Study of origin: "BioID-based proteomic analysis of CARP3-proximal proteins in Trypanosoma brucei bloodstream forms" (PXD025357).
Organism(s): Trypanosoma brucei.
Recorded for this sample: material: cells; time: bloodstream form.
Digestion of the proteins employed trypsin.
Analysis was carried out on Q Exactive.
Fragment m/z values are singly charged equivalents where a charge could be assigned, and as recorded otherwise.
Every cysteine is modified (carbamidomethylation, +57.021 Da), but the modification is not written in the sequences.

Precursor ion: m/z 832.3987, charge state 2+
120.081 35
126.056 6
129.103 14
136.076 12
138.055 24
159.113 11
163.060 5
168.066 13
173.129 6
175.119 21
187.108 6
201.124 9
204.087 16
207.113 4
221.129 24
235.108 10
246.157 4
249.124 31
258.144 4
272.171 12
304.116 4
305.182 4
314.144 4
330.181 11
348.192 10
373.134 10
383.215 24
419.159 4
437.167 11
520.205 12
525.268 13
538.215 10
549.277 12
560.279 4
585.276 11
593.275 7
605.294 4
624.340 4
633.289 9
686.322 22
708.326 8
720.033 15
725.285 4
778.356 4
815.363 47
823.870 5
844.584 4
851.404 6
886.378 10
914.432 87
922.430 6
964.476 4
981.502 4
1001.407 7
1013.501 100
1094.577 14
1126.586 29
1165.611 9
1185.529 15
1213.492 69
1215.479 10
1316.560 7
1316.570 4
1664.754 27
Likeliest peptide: FSSDTIVVETSDHAR, probability 99%
Modifications: none; Formula: C70H110N20O27; Bond coverage: 11 of 14; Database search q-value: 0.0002; From protein: Major vault protein (Tb927.5.4460, Q57Z03); Organism: Trypanosoma brucei
Fragment matches: 120.08 is imm(F), 175.12 is y1, 207.11 is a2, 235.11 is b2, 246.16 is y2, 304.12 is internal-SDT, 383.22 is y3, 419.16 is b4-H2O, 437.17 is b4, 520.21 is b5-H2O, 538.22 is b5, 585.28 is y5, 633.29 is b6-H2O, 686.32 is y6, 815.36 is y7, 914.43 is y8, 1013.50 is y9, 1126.59 is y10